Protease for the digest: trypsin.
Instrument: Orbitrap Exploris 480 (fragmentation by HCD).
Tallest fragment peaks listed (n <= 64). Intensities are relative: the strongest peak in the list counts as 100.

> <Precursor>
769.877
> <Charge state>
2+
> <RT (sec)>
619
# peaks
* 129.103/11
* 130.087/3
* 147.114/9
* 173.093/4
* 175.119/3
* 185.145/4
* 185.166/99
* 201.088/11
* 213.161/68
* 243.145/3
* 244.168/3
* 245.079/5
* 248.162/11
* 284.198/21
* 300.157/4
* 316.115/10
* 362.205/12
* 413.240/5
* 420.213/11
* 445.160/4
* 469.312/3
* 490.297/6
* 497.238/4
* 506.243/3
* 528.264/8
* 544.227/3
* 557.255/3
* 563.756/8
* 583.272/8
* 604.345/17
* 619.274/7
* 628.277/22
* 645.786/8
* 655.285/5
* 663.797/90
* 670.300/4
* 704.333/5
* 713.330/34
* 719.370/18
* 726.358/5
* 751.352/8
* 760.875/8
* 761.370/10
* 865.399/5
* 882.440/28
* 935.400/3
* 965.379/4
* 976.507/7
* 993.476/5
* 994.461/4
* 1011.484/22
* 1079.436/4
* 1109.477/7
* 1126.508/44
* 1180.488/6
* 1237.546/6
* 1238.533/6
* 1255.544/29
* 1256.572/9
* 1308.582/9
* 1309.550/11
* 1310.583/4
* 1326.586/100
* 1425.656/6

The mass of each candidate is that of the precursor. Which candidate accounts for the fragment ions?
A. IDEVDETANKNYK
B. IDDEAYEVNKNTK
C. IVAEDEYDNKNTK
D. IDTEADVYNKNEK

C
Matched b and y ion counts: 3 for A, 9 for B, 22 for C and 3 for D.

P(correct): 99%
Peak labels: 1326.586 -> y11, 185.166 -> a2, 663.797 -> y11++, 213.161 -> b2, 1126.508 -> y9, 713.330 -> y12++, 1255.544 -> y10, 882.440 -> y7, 1011.484 -> y8, 628.277 -> y10++, 284.198 -> b3, 719.370 -> y6, 604.345 -> y5, 362.205 -> y3, 248.162 -> y2, 201.088 -> int. AE, 1309.550 -> y11-NH3, 129.103 -> y1-H2O, 761.370 -> precursor-H2O++ M+1, 316.115 -> int. AED, 1308.582 -> y11-H2O, 147.114 -> y1, 563.756 -> y9++, 760.875 -> precursor-H2O++, 528.264 -> b5, 619.274 -> y10-H2O++, 1109.477 -> y9-NH3, 490.297 -> y4, 1425.656 -> y12, 1237.546 -> y10-H2O, 1238.533 -> y10-NH3, 245.079 -> int. ED, 413.240 -> b4, 655.285 -> y11-NH3++, 993.476 -> y8-H2O, 704.333 -> y12-H2O++, 497.238 -> y8-H2O++, 994.461 -> y8-NH3, 173.093 -> int. AE-CO, 445.160 -> int. AEDE, 300.157 -> int. VAE, 935.400 -> b8, 243.145 -> int. NK, 506.243 -> y8++, 130.087 -> y1-NH3